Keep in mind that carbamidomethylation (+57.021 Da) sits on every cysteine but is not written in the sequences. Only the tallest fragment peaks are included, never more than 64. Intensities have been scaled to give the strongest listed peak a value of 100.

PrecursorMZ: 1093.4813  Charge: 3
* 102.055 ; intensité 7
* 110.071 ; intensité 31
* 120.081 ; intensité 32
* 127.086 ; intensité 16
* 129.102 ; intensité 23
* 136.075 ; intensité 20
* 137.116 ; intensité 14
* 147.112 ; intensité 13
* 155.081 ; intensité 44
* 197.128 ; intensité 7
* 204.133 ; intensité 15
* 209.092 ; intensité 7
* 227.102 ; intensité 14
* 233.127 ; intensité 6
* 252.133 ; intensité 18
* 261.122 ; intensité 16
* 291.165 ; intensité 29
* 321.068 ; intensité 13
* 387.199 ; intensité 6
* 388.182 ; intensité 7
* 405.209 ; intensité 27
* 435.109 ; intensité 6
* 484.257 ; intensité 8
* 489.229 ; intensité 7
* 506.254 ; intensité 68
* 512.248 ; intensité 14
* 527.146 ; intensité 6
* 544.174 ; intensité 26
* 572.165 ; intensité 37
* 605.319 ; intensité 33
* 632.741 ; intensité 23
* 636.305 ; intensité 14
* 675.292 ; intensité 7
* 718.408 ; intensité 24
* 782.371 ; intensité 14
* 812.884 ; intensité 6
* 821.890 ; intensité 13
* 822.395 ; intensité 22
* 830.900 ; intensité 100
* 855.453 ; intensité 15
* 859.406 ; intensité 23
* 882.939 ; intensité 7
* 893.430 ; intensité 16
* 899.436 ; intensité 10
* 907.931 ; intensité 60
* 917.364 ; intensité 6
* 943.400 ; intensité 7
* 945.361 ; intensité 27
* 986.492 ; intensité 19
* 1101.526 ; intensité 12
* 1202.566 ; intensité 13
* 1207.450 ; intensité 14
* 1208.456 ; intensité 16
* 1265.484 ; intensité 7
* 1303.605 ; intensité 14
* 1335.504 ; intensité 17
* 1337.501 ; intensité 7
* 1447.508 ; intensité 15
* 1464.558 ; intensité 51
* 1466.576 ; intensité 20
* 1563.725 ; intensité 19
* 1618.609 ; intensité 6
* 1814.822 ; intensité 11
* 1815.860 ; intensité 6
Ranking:
* CCNHPYLFDGAEPGPPYTTDMHLVTNSGK (99%)
Modifications: only the fixed ones; Molecular formula: C142H208N38O46S3; Theoretical neutral mass: 3277.4267 Da; Precursor mass error: -1.4 ppm; Cleavages seen: 23 of 28; Protein match: SWI/SNF-related matrix-associated actin-dependent regulator of chromatin subfamily A member 5 (SMARCA5, O60264); Species: Homo sapiens; Residues whose order the peaks leave open: P5-L7, F8-D9, P16-Y17
Peak identities:
y(1)+: 147.11
y(2)+: 204.13
y(3)+: 291.17
y(4)+: 405.21
y(5)+: 506.25
y(6)+: 605.32
y(7)+: 718.41
y(8)+: 855.45
y(9)+: 986.49
y(10)+: 1101.53
y(11)+: 1202.57
y(12)+: 1303.61
y(14)+: 1563.73
y(14)++: 782.37
y(15)++: 830.90
y(16)++: 859.41
y(17)+: 1814.82
y(17)++: 907.93
b(2)+: 321.07
b(3)+: 435.11
b(4)+: 572.17
b(7)+: 945.36
b(9)+: 1207.45
b(10)++: 632.74
b(11)+: 1335.50
b(12)+: 1464.56
b(14)+: 1618.61
y(1)-H2O+: 129.10
y(4)-H2O+: 387.20
y(4)-NH3+: 388.18
y(5)-NH3+: 489.23
y(15)-H2O++: 821.89
y(15)-NH3++: 822.40
y(17)-NH3++: 899.44
b(12)-NH3+: 1447.51
a(4)+: 544.17
a(7)+: 917.36
internal-PG-CO: 127.09
internal-PG: 155.08
internal-EP-H2O: 209.09
internal-EP: 227.10
internal-PY-CO: 233.13
internal-PGP: 252.13
internal-PY: 261.12
internal-PGPPY: 512.25
internal-PPYTTD: 675.29
immonium E: 102.06
immonium H: 110.07
immonium F: 120.08
immonium Y: 136.08
b(9)+ isotope: 1208.46

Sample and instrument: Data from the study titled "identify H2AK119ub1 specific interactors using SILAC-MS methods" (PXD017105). The analysed material came from Homo sapiens. Sample details: strain: HEK293T; material: nuclear extract pull-down; extract: mononucleosome pull-down, in-gel digest; bait: H2AK119ub1 mononucleosome and unmodified H2A mononucleosome mixed. Enzyme used for proteolysis: trypsin. Which instrument and fragmentation? Q Exactive and HCD.